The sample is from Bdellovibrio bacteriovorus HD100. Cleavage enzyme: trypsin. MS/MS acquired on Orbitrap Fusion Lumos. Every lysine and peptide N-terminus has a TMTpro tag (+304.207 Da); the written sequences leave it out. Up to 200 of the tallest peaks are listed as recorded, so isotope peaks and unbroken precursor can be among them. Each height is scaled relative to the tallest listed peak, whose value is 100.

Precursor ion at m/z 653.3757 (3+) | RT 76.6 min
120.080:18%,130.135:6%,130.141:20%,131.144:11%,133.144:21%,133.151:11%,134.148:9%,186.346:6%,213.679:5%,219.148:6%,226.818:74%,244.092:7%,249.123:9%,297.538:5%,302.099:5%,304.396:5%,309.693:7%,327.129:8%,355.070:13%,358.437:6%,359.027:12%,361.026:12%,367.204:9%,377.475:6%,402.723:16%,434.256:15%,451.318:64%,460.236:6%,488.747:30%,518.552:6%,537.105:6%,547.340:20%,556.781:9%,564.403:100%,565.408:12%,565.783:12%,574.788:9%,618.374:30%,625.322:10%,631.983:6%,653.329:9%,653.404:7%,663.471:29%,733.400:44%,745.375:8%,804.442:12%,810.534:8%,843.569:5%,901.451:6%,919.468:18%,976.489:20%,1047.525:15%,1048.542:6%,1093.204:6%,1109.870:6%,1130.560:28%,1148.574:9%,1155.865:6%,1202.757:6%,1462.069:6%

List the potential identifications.
1. EIADADGATFVLK: almost certain

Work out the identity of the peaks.
Imm-F at 120.080; reporter ion at 130.135; reporter ion at 130.141; reporter ion at 131.144; reporter ion at 133.144; reporter ion at 133.151; reporter ion at 134.148; int ADG at 244.092; int TF at 249.123; int DAD at 302.099; b1+ at 434.256; y1+ at 451.318; b2+ at 547.340; y2+ at 564.403; y2+ isotope at 565.408; b3+ at 618.374; y3+ at 663.471; b4+ at 733.400; b5+ at 804.442; y4+ at 810.534; b6-H2O+ at 901.451; b6+ at 919.468; b7+ at 976.489; b8+ at 1047.525; b9-H2O+ at 1130.560; b9+ at 1148.574